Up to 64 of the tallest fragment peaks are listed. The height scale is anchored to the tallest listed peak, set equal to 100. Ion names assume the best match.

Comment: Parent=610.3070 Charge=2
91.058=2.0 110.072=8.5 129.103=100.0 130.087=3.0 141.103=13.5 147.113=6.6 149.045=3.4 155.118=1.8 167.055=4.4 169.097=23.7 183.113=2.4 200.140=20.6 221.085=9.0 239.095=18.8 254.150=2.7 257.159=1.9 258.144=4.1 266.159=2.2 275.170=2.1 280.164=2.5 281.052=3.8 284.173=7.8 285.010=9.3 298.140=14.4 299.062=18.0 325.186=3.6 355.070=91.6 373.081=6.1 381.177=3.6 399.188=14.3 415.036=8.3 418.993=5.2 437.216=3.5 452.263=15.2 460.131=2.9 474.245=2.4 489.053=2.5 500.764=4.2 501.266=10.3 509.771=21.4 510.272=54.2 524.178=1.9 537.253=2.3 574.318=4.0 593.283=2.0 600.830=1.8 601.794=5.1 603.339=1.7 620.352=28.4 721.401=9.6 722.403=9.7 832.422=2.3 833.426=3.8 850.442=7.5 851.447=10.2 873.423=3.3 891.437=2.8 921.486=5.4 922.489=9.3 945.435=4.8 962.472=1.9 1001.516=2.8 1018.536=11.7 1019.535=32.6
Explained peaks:
y1 147.113
y2 275.170
y6 833.426
y7 962.472
b2 258.144
b7 945.435
b8++ 537.253
y1-H2O 129.103
y1-NH3 130.087
y2-H2O 257.159
precursor-NH3++ 601.794
Proposed peptide: KEERSWEQK 90%
Formula: C52H82N16O18
Monoisotopic mass: 1218.5993 Da
Intensity explained: 19%
Cleavages seen: 4 of 8
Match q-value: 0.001
Measured neutral mass: 1218.599 Da
Residues whose order the peaks leave open: K1-E2, R4-E7
Apparently also in the isolation window: AKPAETPAPAHK (2+), giving b2 200.140, y2 284.173, y4 452.263, y6 620.352, y7 721.401, y8 850.442, y10 1018.536

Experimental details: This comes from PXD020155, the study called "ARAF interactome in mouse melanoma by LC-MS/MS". Organism of origin: Mus musculus. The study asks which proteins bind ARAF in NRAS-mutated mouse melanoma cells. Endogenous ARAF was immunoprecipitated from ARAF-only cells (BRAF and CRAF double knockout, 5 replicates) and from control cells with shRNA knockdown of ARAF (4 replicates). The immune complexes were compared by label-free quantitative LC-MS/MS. Sample conditions: strain: NRAS-mutated mouse melanoma cells; material: cultured melanoma cells; medium: HAM F-12 with 10% fetal bovine serum; extract: anti-ARAF immunoprecipitation, on-bead tryptic digest. Enzyme: trypsin. The measurements used Q Exactive HF-X as the mass spectrometer and HCD for fragmentation.